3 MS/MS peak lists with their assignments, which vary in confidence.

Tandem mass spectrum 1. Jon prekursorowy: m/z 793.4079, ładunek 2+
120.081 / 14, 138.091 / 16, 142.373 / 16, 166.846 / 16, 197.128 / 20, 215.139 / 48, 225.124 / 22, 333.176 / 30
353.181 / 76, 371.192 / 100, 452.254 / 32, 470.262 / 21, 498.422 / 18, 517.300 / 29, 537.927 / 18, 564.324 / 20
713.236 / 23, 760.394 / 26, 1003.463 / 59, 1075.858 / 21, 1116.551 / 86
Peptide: EIQVIENN(+0.98)QALADK
Confidence: tentative, 50%
Other possibilities: EIQVIEN(+0.98)NQALADK, speculative, 20%; EIQVIENNQ(+0.98)ALADK, speculative, 15%
Too few site-determining ions to place the modification firmly.
Species: Flavobacterium johnsoniae
Interpreted peaks, assuming the first:
120.081 / 14 (?), 138.091 / 16 (?), 142.373 / 16 (?), 166.846 / 16 (?), 197.128 / 20 (?), 215.139 / 48 (a2), 225.124 / 22 (b2-H2O), 333.176 / 30 (y3)
353.181 / 76 (b3-H2O), 371.192 / 100 (b3), 452.254 / 32 (b4-H2O), 470.262 / 21 (b4), 498.422 / 18 (?), 517.300 / 29 (y5), 537.927 / 18 (?), 564.324 / 20 (?)
713.236 / 23 (?), 760.394 / 26 (y7), 1003.463 / 59 (y9), 1075.858 / 21 (?), 1116.551 / 86 (y10)

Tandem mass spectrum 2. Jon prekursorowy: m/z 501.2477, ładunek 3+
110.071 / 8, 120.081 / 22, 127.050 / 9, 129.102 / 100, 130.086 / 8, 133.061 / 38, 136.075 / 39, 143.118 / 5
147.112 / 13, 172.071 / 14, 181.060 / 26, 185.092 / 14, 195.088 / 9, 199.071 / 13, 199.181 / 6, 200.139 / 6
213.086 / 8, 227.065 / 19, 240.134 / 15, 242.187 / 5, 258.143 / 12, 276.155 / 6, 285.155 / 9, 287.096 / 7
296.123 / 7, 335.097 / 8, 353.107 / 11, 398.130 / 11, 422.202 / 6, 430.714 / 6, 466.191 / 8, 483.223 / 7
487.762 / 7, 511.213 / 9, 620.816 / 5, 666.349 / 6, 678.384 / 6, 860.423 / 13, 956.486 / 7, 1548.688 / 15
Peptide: EDGNILGHKLEYN
Confidence: good, 90%
PTMs: none | Error: +0.3 ppm | Backbone bonds with an ion: 4 of 12 | Species: Aequorea victoria
Interpreted peaks:
110.071 / 8 (Imm-H), 120.081 / 22 (?), 127.050 / 9 (?), 129.102 / 100 (?), 130.086 / 8 (?), 133.061 / 38 (y1), 136.075 / 39 (Imm-Y), 143.118 / 5 (?)
147.112 / 13 (?), 172.071 / 14 (?), 181.060 / 26 (?), 185.092 / 14 (?), 195.088 / 9 (?), 199.071 / 13 (?), 199.181 / 6 (?), 200.139 / 6 (?)
213.086 / 8 (?), 227.065 / 19 (b2-H2O), 240.134 / 15 (?), 242.187 / 5 (?), 258.143 / 12 (?), 276.155 / 6 (?), 285.155 / 9 (internal GNI), 287.096 / 7 (internal DGN)
296.123 / 7 (y2), 335.097 / 8 (?), 353.107 / 11 (?), 398.130 / 11 (b4-H2O), 422.202 / 6 (y7-NH3++), 430.714 / 6 (y7++), 466.191 / 8 (?), 483.223 / 7 (?)
487.762 / 7 (?), 511.213 / 9 (b5-H2O), 620.816 / 5 (y11-NH3++), 666.349 / 6 (y5), 678.384 / 6 (?), 860.423 / 13 (y7), 956.486 / 7 (y8-NH3), 1548.688 / 15 (?)

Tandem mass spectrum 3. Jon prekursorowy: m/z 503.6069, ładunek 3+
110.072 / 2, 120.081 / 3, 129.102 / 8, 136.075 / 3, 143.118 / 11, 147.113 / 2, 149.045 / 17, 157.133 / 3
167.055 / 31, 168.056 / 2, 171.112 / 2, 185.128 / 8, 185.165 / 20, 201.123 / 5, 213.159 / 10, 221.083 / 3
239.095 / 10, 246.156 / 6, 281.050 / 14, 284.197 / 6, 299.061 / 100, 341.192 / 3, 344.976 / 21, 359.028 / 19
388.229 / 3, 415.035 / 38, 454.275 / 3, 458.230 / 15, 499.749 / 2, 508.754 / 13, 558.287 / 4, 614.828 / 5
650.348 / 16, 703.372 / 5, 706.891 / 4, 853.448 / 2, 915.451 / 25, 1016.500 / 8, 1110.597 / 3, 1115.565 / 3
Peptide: GIDLKEDGNILGHK
Confidence: tentative, 40%
Interpreted peaks:
110.072 / 2 (Imm-H), 120.081 / 3 (?), 129.102 / 8 (y1-H2O), 136.075 / 3 (?), 143.118 / 11 (a2), 147.113 / 2 (y1), 149.045 / 17 (?), 157.133 / 3 (?)
167.055 / 31 (?), 168.056 / 2 (?), 171.112 / 2 (b2), 185.128 / 8 (?), 185.165 / 20 (?), 201.123 / 5 (?), 213.159 / 10 (?), 221.083 / 3 (?)
239.095 / 10 (?), 246.156 / 6 (?), 281.050 / 14 (?), 284.197 / 6 (?), 299.061 / 100 (?), 341.192 / 3 (y3), 344.976 / 21 (?), 359.028 / 19 (?)
388.229 / 3 (?), 415.035 / 38 (?), 454.275 / 3 (y4), 458.230 / 15 (?), 499.749 / 2 (?), 508.754 / 13 (?), 558.287 / 4 (?), 614.828 / 5 (?)
650.348 / 16 (?), 703.372 / 5 (?), 706.891 / 4 (?), 853.448 / 2 (y8), 915.451 / 25 (?), 1016.500 / 8 (?), 1110.597 / 3 (y10), 1115.565 / 3 (?)

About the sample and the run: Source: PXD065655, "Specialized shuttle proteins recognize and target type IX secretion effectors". The sample material stems from Flavobacterium johnsoniae. The peptides come from proteins digested with trypsin. The mass spectrometer used for acquisition was Q Exactive Plus. The peak lists were processed by MaxQuant, which moves fragments of known charge to their 1+ m/z.